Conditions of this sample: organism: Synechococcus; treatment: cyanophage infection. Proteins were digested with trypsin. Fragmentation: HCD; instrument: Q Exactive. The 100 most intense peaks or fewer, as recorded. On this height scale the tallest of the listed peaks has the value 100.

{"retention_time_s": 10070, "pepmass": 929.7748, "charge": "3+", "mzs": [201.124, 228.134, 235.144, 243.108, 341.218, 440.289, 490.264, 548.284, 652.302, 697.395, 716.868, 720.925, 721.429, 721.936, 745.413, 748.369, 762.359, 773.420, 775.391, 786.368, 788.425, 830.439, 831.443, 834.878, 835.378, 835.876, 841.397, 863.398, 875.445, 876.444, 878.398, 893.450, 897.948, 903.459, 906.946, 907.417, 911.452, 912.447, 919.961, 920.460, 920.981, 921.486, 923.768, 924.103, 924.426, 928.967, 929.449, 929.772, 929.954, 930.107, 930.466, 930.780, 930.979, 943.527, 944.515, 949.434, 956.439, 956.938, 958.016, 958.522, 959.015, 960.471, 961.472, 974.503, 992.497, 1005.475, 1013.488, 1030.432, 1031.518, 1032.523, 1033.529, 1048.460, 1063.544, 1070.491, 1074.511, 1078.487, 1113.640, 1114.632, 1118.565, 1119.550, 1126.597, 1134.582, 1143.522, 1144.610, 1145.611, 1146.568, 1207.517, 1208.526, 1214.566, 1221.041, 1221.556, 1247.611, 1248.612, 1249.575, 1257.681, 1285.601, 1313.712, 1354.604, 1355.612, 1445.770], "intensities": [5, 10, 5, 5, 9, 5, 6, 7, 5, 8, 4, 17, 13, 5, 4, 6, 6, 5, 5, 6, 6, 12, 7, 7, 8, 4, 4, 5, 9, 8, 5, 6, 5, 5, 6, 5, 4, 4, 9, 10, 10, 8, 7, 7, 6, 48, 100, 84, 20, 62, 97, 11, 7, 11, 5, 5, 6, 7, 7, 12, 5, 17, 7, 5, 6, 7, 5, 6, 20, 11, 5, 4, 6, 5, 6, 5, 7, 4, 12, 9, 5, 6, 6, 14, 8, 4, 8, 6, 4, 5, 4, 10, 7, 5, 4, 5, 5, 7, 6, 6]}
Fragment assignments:
  762.36 y7
  786.37 b7
  835.38 b13++
  835.88 b13++ 13C
  875.45 y8
  876.44 y8 13C
  929.77 prec+++
  930.11 prec+++ 13C
  949.43 b8
  974.50 y9
  1013.49 b17++
  1031.52 y10
  1032.52 y10 13C
  1033.53 y10 13C2
  1070.49 b18++
  1078.49 b9
  1118.57 y11
  1207.52 b10
  1208.53 b10 13C
  1247.61 y12
  1248.61 y12 13C
  1354.60 b11
  1355.61 b11 13C
Matches: {"TREGNDLYEEFK(cm)ESGVINADDLSK": "75%"}
Precursor neutral mass: 2786.303 Da